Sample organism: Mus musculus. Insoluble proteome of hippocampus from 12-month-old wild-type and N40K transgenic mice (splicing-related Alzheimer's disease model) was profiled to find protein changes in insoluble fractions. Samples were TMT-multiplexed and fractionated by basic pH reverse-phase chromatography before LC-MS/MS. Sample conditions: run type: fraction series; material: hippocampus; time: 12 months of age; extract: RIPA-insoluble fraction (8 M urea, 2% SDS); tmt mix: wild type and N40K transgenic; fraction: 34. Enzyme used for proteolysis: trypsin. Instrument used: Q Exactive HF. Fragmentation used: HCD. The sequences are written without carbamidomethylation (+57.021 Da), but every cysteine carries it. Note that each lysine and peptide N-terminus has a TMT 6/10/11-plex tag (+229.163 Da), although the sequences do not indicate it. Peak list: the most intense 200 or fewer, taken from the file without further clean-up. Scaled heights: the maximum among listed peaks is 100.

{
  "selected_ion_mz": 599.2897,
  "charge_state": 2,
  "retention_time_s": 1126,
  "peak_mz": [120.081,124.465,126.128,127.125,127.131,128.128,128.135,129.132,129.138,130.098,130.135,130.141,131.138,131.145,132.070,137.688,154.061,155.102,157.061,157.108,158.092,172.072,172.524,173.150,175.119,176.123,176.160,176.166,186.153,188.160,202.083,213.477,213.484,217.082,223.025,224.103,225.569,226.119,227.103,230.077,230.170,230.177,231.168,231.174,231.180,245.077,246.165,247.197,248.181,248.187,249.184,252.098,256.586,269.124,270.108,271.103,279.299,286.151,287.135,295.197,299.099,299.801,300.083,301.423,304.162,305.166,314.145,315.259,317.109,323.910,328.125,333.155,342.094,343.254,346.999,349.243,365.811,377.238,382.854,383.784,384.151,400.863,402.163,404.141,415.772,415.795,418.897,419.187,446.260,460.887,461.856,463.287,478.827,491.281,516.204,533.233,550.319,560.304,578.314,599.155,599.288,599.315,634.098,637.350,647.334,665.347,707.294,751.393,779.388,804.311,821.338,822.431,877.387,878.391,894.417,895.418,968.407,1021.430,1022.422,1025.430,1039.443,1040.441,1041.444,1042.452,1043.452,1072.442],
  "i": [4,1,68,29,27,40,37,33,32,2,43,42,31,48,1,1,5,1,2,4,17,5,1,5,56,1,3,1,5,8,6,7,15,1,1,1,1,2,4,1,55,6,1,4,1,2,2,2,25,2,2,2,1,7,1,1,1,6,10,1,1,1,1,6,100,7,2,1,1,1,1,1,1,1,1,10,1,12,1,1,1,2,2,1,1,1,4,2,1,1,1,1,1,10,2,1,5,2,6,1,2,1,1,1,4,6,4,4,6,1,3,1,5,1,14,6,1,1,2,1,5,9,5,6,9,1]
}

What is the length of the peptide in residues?
Peptide length = 8 residues.

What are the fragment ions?
| m/z | ion |
|---|---|
| 120.081 | imm. F |
| 126.128 | reporter ion |
| 127.125 | reporter ion |
| 127.131 | reporter ion |
| 128.128 | reporter ion |
| 128.135 | reporter ion |
| 129.132 | reporter ion |
| 129.138 | reporter ion |
| 130.135 | reporter ion |
| 130.141 | reporter ion |
| 131.138 | reporter ion |
| 131.145 | reporter ion |
| 157.108 | y1-H2O |
| 158.092 | y1-NH3 |
| 175.119 | y1 |
| 176.123 | y1 M+1 |
| 202.083 | internal NS |
| 217.082 | internal DE-CO |
| 230.077 | internal ND |
| 230.170 | whole tag |
| 231.174 | whole tag M+1 |
| 245.077 | internal DE |
| 286.151 | y2-H2O |
| 287.135 | y2-NH3 |
| 299.099 | internal SND-H2O |
| 304.162 | y2 |
| 305.166 | y2 M+1 |
| 317.109 | internal SND |
| 349.243 | a1 |
| 377.238 | b1 |
| 402.163 | y3-NH3 |
| 404.141 | internal SSND |
| 419.187 | y3 |
| 463.287 | a2 |
| 491.281 | b2 |
| 516.204 | y4-NH3 |
| 533.233 | y4 |
| 550.319 | a3 |
| 560.304 | b3-H2O |
| 578.314 | b3 |
| 599.288 | precursor^2+ |
| 637.350 | a4 |
| 647.334 | b4-H2O |
| 665.347 | b4 |
| 707.294 | y6 |
| 751.393 | a5 |
| 779.388 | b5 |
| 804.311 | y7-NH3 |
| 821.338 | y7 |
| 877.387 | b6-NH3 |
| 878.391 | b6-NH3 M+1 |
| 894.417 | b6 |
| 895.418 | b6 M+1 |

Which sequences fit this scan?
FNSSNDER (confidence 0.99)

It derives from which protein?
Transient receptor potential cation channel subfamily M member 3 (Trpm3, J9SQF3), residues 1235 to 1242.

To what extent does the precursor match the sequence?
Theoretical m/z = 599.2885, thus error = +2.0 ppm.

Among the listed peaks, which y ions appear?
y1, y2, y3, y4, y6 and y7.